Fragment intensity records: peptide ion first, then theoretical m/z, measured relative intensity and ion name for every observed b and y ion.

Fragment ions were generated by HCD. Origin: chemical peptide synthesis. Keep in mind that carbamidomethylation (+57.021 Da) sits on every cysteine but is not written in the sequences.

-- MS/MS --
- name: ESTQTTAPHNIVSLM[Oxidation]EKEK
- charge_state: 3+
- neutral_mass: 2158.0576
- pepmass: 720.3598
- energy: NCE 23
m/e & norm. int. & annotation \\
857.446 & 1.00 & y15^2 \\
806.922 & 0.78 & y14^2 \\
756.398 & 0.48 & y13^2 \\
921.475 & 0.35 & y16^2 \\
971.999 & 0.17 & y17^2 \\
880.444 & 0.13 & y7 \\
217.082 & 0.09 & b2 \\
446.188 & 0.09 & b4 \\
979.513 & 0.09 & y8 \\
547.236 & 0.04 & b5 \\
590.783 & 0.04 & b11^2 \\

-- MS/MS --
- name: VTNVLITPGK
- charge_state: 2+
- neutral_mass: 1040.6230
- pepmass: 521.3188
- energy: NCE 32
m/e & norm. int. & annotation \\
301.187 & 1.00 & y3 \\
628.403 & 0.60 & y6 \\
402.235 & 0.47 & y4 \\
841.514 & 0.37 & y8 \\
315.166 & 0.34 & b3 \\
201.123 & 0.26 & b2 \\
515.319 & 0.26 & y5 \\
727.471 & 0.20 & y7 \\
942.562 & 0.14 & y9 \\
414.235 & 0.12 & b4 \\
204.134 & 0.07 & y2 \\
147.113 & 0.04 & y1 \\
527.319 & 0.04 & b5 \\
471.785 & 0.01 & y9^2 \\

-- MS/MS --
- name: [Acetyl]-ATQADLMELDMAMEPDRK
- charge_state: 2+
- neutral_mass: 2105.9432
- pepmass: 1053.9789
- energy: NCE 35
m/e & norm. int. & annotation \\
529.225 & 1.00 & b5 \\
515.294 & 0.99 & y4 \\
977.454 & 0.77 & y8 \\
343.161 & 0.67 & b3 \\
414.198 & 0.64 & b4 \\
303.214 & 0.63 & y2 \\
1334.608 & 0.59 & y11 \\
1465.648 & 0.54 & y12 \\
642.309 & 0.51 & b6 \\
1092.481 & 0.50 & y9 \\
1205.565 & 0.44 & y10 \\
846.414 & 0.32 & y7 \\
215.103 & 0.28 & b2 \\
644.336 & 0.26 & y5 \\
775.377 & 0.24 & y6 \\
1578.732 & 0.20 & y13 \\
1693.759 & 0.17 & y14 \\
773.350 & 0.11 & b7 \\
1764.797 & 0.11 & y15 \\
902.392 & 0.06 & b8 \\
147.113 & 0.04 & y1 \\
789.870 & 0.04 & y13^2 \\
733.328 & 0.03 & y12^2 \\
418.241 & 0.02 & y3 \\
667.808 & 0.02 & y11^2 \\

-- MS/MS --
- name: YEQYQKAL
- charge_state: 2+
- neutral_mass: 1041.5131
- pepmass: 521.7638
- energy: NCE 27
m/e & norm. int. & annotation \\
750.414 & 1.00 & y6 \\
293.113 & 0.97 & b2 \\
622.356 & 0.60 & y5 \\
421.172 & 0.42 & b3 \\
331.234 & 0.39 & y3 \\
879.457 & 0.31 & y7 \\
911.426 & 0.31 & b7 \\
132.102 & 0.27 & y1 \\
456.217 & 0.27 & b7^2 \\
459.293 & 0.23 & y4 \\
203.139 & 0.22 & y2 \\
712.294 & 0.19 & b5 \\
375.711 & 0.16 & y6^2 \\
584.235 & 0.11 & b4 \\
840.389 & 0.11 & b6 \\
420.698 & 0.10 & b6^2 \\
440.232 & 0.05 & y7^2 \\

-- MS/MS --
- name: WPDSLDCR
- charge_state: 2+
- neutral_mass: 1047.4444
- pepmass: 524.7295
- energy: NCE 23
m/e & norm. int. & annotation \\
862.372 & 1.00 & y7 \\
431.690 & 0.74 & y7^2 \\
335.150 & 0.63 & y2 \\
650.293 & 0.50 & y5 \\
765.320 & 0.44 & y6 \\
714.309 & 0.37 & b6 \\
450.177 & 0.27 & y3 \\
284.139 & 0.16 & b2 \\
563.261 & 0.13 & y4 \\
175.119 & 0.07 & y1 \\
399.166 & 0.04 & b3 \\
599.282 & 0.02 & b5 \\
486.198 & 0.01 & b4 \\

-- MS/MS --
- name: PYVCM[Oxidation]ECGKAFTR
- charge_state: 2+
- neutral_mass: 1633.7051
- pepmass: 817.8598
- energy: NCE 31
m/e & norm. int. & annotation \\
261.123 & 1.00 & b2 \\
687.802 & 0.39 & y11^2 \\
1275.528 & 0.35 & y10 \\
360.192 & 0.29 & b3 \\
968.462 & 0.28 & y8 \\
839.419 & 0.26 & y7 \\
638.268 & 0.25 & y10^2 \\
769.333 & 0.25 & y12^2 \\
494.272 & 0.23 & y4 \\
679.389 & 0.17 & y6 \\
423.235 & 0.16 & y3 \\
1374.596 & 0.16 & y11 \\
1115.497 & 0.15 & y9 \\
175.119 & 0.12 & y1 \\
520.222 & 0.12 & b4 \\
276.167 & 0.10 & y2 \\
622.367 & 0.05 & y5 \\
1537.660 & 0.05 & y12 \\
558.252 & 0.04 & y9^2 \\
1141.448 & 0.04 & b9 \\
667.258 & 0.03 & b5 \\
796.300 & 0.03 & b6 \\
1359.553 & 0.03 & b11 \\
956.331 & 0.02 & b7 \\

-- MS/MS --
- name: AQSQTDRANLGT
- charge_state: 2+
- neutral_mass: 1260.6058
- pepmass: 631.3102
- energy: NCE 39
m/e & norm. int. & annotation \\
200.103 & 1.00 & b2 \\
1062.517 & 0.99 & y10 \\
847.427 & 0.54 & y8 \\
631.352 & 0.32 & y6 \\
972.449 & 0.30 & b9 \\
746.379 & 0.26 & y7 \\
120.066 & 0.23 & y1 \\
975.485 & 0.20 & y9 \\
287.135 & 0.18 & b3 \\
177.087 & 0.12 & y2 \\
787.369 & 0.08 & b7 \\
424.217 & 0.04 & y8^2 \\
290.171 & 0.03 & y3 \\
1085.533 & 0.03 & b10 \\
488.246 & 0.02 & y9^2 \\
1142.555 & 0.02 & b11 \\

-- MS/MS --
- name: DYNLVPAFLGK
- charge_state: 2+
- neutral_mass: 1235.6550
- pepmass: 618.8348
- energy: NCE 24
m/e & norm. int. & annotation \\
632.377 & 1.00 & y6 \\
731.445 & 0.43 & y7 \\
393.140 & 0.38 & b3 \\
506.225 & 0.30 & b4 \\
958.572 & 0.17 & y9 \\
279.098 & 0.14 & b2 \\
844.529 & 0.14 & y8 \\
605.293 & 0.10 & b5 \\
204.134 & 0.03 & y2 \\
317.218 & 0.03 & y3 \\
464.287 & 0.02 & y4 \\
479.790 & 0.01 & y9^2 \\

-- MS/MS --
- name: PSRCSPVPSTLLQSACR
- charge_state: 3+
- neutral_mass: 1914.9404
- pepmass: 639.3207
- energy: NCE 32
m/e & norm. int. & annotation \\
784.377 & 1.00 & b7 \\
621.277 & 0.83 & y5 \\
734.361 & 0.79 & y6 \\
1132.578 & 0.51 & y10 \\
343.158 & 0.47 & b6^2 \\
493.219 & 0.42 & y4 \\
175.119 & 0.33 & y1 \\
392.692 & 0.25 & b7^2 \\
566.793 & 0.25 & y10^2 \\
948.493 & 0.25 & y8 \\
847.445 & 0.24 & y7 \\
1035.525 & 0.21 & y9 \\
535.258 & 0.19 & b10^2 \\
185.092 & 0.18 & b2 \\
441.219 & 0.17 & b8^2 \\
588.256 & 0.15 & b5 \\
294.632 & 0.14 & b5^2 \\
335.150 & 0.10 & y2 \\
484.735 & 0.10 & b9^2 \\
1069.510 & 0.10 & b10 \\
406.187 & 0.08 & y3 \\
591.800 & 0.08 & b11^2 \\
247.113 & 0.07 & y4^2 \\
367.684 & 0.07 & y6^2 \\
1182.594 & 0.07 & b11 \\
311.142 & 0.06 & y5^2 \\
909.951 & 0.06 & y16^2 \\
501.224 & 0.04 & b4 \\
881.430 & 0.04 & b8 \\